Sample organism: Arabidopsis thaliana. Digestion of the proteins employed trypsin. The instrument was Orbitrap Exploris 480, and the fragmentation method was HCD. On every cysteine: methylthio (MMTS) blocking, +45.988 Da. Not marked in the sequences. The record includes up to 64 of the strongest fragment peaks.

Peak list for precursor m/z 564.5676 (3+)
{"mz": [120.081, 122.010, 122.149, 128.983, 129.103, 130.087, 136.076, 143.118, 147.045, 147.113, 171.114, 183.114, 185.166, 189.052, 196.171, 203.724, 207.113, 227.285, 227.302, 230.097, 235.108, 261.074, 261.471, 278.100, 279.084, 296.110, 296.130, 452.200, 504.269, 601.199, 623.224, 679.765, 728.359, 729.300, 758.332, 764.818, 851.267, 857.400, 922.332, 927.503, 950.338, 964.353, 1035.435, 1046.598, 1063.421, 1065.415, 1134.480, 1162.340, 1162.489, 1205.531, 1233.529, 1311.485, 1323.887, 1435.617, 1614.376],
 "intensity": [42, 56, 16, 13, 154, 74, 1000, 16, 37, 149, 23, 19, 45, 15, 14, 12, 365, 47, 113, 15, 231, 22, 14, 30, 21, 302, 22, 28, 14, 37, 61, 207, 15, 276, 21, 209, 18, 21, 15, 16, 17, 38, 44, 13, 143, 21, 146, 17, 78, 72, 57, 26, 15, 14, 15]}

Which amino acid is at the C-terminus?
That is lysine (K).

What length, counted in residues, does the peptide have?
Length: 14 residues.

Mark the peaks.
[(147.11, "y1+"), (296.11, "y2+"), (452.20, "y4+"), (601.20, "y5+"), (623.22, "y10++"), (679.77, "y11++"), (729.30, "y12++"), (764.82, "y13++"), (235.11, "b2+"), (129.10, "y1-H2O+"), (130.09, "y1-NH3+"), (278.10, "y2-H2O+"), (279.08, "y2-NH3+"), (207.11, "a2+"), (143.12, "internal AV-CO"), (171.11, "internal AV"), (136.08, "imm. Y")]

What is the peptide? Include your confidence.
YAVIDRDEECGVCK
How sure: almost certain
Other contenders: none found

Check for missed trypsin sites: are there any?
No cut occurred after R6, so the count is 1.